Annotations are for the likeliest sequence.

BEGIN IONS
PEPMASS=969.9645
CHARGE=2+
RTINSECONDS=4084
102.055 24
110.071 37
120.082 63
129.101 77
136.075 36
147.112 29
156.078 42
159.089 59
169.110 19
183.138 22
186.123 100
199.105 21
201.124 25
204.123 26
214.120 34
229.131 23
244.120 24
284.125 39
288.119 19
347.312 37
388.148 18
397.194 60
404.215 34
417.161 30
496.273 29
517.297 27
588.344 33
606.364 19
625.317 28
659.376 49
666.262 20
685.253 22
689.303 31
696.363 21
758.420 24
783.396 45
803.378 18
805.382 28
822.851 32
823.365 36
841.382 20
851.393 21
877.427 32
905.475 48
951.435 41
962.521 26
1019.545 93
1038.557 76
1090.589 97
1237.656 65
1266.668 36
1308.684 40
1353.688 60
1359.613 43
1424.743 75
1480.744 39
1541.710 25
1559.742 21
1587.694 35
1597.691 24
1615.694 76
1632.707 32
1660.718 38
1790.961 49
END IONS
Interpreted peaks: 147.112 = y1 +K | 404.215 = y4 +AEG | 517.297 = y5 +L | 588.344 = y6 +A | 659.376 = y7 +A | 962.521 = y10 +GFV | 1019.545 = y11 +G | 1090.589 = y12 +A | 1237.656 = y13 +F | 1308.684 = y14 +A | 1480.744 = y16 +GD | 388.148 = b4 | 129.101 = y1-H2O | 186.123 = y2-H2O | 685.253 = b8-NH3 | 102.055 = immonium E | 120.082 = immonium F
Putative peptide: DTNGAGDAFAGGFVAALAEGK [very strong]
PTMs: none
Calculated mass: 1937.9119 Da
Bond coverage: 12 of 20

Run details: Digestion was done with trypsin.